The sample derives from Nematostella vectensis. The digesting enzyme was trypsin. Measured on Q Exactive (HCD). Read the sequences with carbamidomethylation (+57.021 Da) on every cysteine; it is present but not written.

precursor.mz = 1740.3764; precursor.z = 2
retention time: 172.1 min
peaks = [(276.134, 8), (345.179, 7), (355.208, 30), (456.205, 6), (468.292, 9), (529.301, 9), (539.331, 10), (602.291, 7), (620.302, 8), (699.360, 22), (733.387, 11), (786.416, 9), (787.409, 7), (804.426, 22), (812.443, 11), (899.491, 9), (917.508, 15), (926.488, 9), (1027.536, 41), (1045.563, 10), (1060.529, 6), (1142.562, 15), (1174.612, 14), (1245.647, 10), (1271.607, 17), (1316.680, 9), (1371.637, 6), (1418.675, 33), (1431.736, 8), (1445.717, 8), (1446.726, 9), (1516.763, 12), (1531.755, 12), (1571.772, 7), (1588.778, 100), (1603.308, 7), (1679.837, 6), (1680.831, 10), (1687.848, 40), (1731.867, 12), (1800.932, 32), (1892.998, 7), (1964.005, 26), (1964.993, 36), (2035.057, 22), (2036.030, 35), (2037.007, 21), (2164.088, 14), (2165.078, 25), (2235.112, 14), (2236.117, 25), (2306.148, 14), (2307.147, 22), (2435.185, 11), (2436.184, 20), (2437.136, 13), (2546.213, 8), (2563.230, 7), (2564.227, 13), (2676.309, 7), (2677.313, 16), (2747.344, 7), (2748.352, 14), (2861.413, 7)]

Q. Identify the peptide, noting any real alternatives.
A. FQSSAVLALQEAAEAYLVGLFEDTNLCAIHAK (prob. 0.99)

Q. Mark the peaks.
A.
ion	m/z
b2	276.134
int(SSAV)	345.179
y3	355.208
y4	468.292
y5	539.331
b6-H2O	602.291
b6	620.302
y6	699.360
b7	733.387
b8-H2O	786.416
b8	804.426
y7	812.443
b9-H2O	899.491
b9	917.508
y8	926.488
y9	1027.536
b10	1045.563
y10	1142.562
b11	1174.612
b12	1245.647
y11	1271.607
b13	1316.680
y12	1418.675
b14	1445.717
b14 iso1	1446.726
b15	1516.763
y13	1531.755
y14	1588.778
b16	1679.837
b16 iso1	1680.831
y15	1687.848
p-NH3 2+	1731.867
y16	1800.932
y17	1964.005
y17 iso1	1964.993
y19	2164.088
y19 iso1	2165.078
y20	2235.112
y20 iso1	2236.117
y21	2306.148
y21 iso1	2307.147
y22	2435.185
b23-NH3	2436.184
y23-NH3	2546.213
y23	2563.230
y23 iso1	2564.227
y24	2676.309
y24 iso1	2677.313
y25	2747.344
y25 iso1	2748.352

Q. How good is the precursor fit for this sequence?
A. Against the calculated m/z of 1740.3794, the error is -1.7 ppm.